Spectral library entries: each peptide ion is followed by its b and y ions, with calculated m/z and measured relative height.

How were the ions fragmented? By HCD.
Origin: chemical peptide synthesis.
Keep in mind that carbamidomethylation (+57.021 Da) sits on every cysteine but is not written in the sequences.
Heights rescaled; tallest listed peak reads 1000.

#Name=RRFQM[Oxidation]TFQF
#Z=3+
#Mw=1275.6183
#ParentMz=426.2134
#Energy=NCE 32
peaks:
166.086;1000 [y1]
294.672;182 [b4^2]
368.190;207 [b5^2]
418.713;794 [b6^2]
492.248;466 [b7^2]
556.277;201 [b8^2]

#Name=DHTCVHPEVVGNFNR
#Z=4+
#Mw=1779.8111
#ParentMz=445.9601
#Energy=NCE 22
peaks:
127.050;7 [b2^2]
175.119;49 [y1]
218.619;55 [y3^2]
253.093;61 [b2]
275.640;28 [y4^2]
289.162;172 [y2]
436.230;213 [y3]
488.701;328 [b8^2]
514.171;15 [b4]
538.235;1000 [b9^2]
550.273;93 [y4]
587.769;160 [b10^2]
607.295;174 [y5]
616.280;198 [b11^2]
673.301;131 [b12^2]
750.299;56 [b6]

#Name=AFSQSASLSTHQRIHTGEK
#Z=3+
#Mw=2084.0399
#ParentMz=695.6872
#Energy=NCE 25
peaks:
219.113;194 [b2]
306.145;48 [b3]
647.337;71 [y11^2]
703.879;56 [y12^2]
747.395;190 [y13^2]
782.913;414 [y14^2]
826.419;792 [b15^2]
826.429;792 [y15^2]
890.458;168 [y16^2]
933.974;1000 [y17^2]

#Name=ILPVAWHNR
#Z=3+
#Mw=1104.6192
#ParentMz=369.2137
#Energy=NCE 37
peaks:
175.119;346 [y1]
213.614;119 [y3^2]
227.175;80 [b2]
289.162;266 [y2]
306.654;81 [y4^2]
342.172;57 [y5^2]
391.706;12 [y6^2]
426.221;482 [y3]
466.261;36 [b8^2]
612.300;378 [y4]
683.337;1000 [y5]
782.406;336 [y6]
879.458;11 [y7]

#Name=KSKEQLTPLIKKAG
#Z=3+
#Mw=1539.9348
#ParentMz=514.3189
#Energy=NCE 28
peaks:
147.076;52 [y2]
216.134;47 [b2]
275.171;89 [y3]
357.711;82 [b6^2]
363.747;1000 [y7^2]
403.266;131 [y4]
408.235;411 [b7^2]
414.271;161 [y8^2]
456.761;65 [b8^2]
513.303;101 [b9^2]
516.350;171 [y5]
569.845;25 [b10^2]
599.364;23 [y11^2]
601.330;42 [b5]
629.434;96 [y6]
633.893;31 [b11^2]
663.411;72 [y12^2]
697.940;60 [b12^2]
706.927;274 [y13^2]
714.414;68 [b6]
726.487;949 [y7]
815.462;250 [b7]
827.535;60 [y8]

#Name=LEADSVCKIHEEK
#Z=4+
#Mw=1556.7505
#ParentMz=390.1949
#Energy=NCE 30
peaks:
147.113;189 [y1]
243.134;226 [b2]
271.632;61 [y4^2]
276.155;187 [y2]
315.160;45 [y7^3]
328.174;21 [y5^2]
348.183;21 [y8^3]
377.194;106 [y9^3]
385.194;28 [b10^3]
392.222;97 [y6^2]
405.198;112 [y3]
415.536;170 [y10^3]
429.198;41 [b4]
439.215;214 [y11^3]
471.222;31 [b12^3]
472.237;1000 [y7^2]
516.230;54 [b5]
521.771;244 [y8^2]
542.257;239 [y4]
565.287;604 [y9^2]
615.298;28 [b6]
622.801;594 [y10^2]
655.341;217 [y5]
658.319;127 [y11^2]
783.436;101 [y6]
943.467;108 [y7]

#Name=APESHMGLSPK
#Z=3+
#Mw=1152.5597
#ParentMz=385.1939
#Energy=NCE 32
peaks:
147.113;496 [y1]
169.097;152 [b2]
244.166;1000 [y2]
331.198;353 [y3]
428.721;475 [y8^2]
493.242;441 [y9^2]
501.303;841 [y5]
541.769;555 [y10^2]
632.344;428 [y6]
769.403;122 [y7]
856.435;265 [y8]
985.477;98 [y9]

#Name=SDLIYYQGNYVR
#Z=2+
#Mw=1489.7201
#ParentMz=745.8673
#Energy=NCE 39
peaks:
175.119;620 [y1]
203.066;423 [b2]
274.187;89 [y2]
316.150;935 [b3]
429.234;57 [b4]
437.251;82 [y3]
551.294;62 [y4]
592.298;22 [b5]
608.315;413 [y5]
736.374;341 [y6]
899.437;643 [y7]
1062.500;1000 [y8]
1175.584;168 [y9]

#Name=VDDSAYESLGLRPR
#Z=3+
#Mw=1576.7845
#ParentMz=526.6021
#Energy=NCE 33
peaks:
175.119;26 [y1]
215.103;215 [b2]
271.182;2 [y4^2]
272.172;67 [y2]
299.693;12 [y5^2]
330.130;64 [b3]
356.235;14 [y6^2]
399.751;146 [y7^2]
417.162;12 [b4]
428.273;10 [y3]
464.272;109 [y8^2]
488.199;4 [b5]
541.357;5 [y4]
545.804;385 [y9^2]
581.322;327 [y10^2]
598.378;29 [y5]
624.838;636 [y11^2]
653.817;1 [b12^2]
682.352;996 [y12^2]
711.462;13 [y6]
739.865;1000 [y13^2]
798.494;28 [y7]
927.537;14 [y8]
1090.600;8 [y9]

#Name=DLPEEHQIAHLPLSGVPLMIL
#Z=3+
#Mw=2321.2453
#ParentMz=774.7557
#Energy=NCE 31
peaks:
132.102;149 [y1]
229.118;110 [b2]
245.186;292 [y2]
326.171;22 [b3]
376.226;22 [y3]
586.363;65 [y5]
642.323;83 [b11^2]
690.849;28 [b12^2]
747.391;93 [b13^2]
790.907;58 [b14^2]
819.418;321 [b15^2]
868.952;1000 [b16^2]
917.478;119 [b17^2]
974.020;529 [b18^2]
1033.495;35 [b9]
1039.541;292 [b19^2]
1283.638;51 [b11]

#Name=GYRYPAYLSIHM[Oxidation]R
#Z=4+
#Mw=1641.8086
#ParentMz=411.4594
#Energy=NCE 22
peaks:
175.119;59 [y1]
189.100;18 [b3^2]
221.092;27 [b2]
230.110;38 [y3^2]
270.632;38 [b4^2]
286.652;45 [y4^2]
312.497;97 [y7^3]
319.158;522 [b5^2]
322.154;50 [y2]
330.168;254 [y5^2]
354.677;476 [b6^2]
368.527;185 [y9^3]
377.193;210 [b3]
386.710;515 [y6^2]
459.213;188 [y3]
468.242;1000 [y7^2]
474.915;239 [y11^3]
503.761;426 [y8^2]
529.270;38 [y12^3]
540.257;336 [b4]
552.287;237 [y9^2]
572.297;73 [y4]
659.329;366 [y5]
661.338;38 [b11^2]
708.346;206 [b6]
772.413;64 [y6]
871.410;26 [b7]
935.477;15 [y7]

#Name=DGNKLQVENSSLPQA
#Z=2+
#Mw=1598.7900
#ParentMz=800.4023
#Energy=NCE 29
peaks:
218.114;59 [y2]
287.099;7 [b3]
315.166;1000 [y3]
415.194;18 [b4]
428.250;38 [y4]
442.727;4 [b8^2]
499.749;4 [b9^2]
528.278;42 [b5]
543.265;13 [b10^2]
602.314;6 [y6]
643.323;4 [b12^2]
656.336;65 [b6]
716.357;4 [y7]
742.889;5 [y14^2]
755.405;65 [b7]
845.400;5 [y8]
884.447;32 [b8]
944.468;11 [y9]
998.490;14 [b9]
1085.522;15 [b10]
1172.554;23 [b11]
1285.638;86 [b12]

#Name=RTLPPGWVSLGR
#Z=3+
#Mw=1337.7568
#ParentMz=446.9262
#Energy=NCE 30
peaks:
175.119;88 [y1]
232.140;82 [y2]
234.650;84 [b4^2]
258.156;57 [b2]
266.166;8 [y5^2]
283.176;7 [b5^2]
311.687;8 [b6^2]
345.224;141 [y3]
371.240;598 [b3]
404.727;41 [b7^2]
432.257;1000 [y4]
436.243;11 [y8^2]
468.293;41 [b4]
484.769;41 [y9^2]
531.325;552 [y5]
622.367;751 [b6]
717.404;87 [y6]
774.426;168 [y7]
808.446;346 [b7]
871.478;82 [y8]